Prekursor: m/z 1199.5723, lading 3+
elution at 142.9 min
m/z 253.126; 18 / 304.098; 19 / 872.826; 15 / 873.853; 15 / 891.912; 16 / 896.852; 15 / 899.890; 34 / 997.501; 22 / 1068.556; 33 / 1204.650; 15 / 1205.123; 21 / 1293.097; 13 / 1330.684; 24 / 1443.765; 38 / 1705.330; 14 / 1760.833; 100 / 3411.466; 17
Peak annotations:
mz,ion
304.10,b3
997.50,y8
1068.56,y9
1204.65,y22(2+)
1330.68,y11
1443.77,y12
Potential peptides:
* DGMFSESSFNSPQGVAIADNVIYVADTENHLIR	60%

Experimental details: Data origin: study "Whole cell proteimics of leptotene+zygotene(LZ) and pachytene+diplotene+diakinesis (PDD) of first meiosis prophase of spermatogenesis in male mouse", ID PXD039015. The material is from Mus musculus. The digest was prepared with trypsin. The fragmentation method was HCD, and the measurements were made on Q Exactive Plus.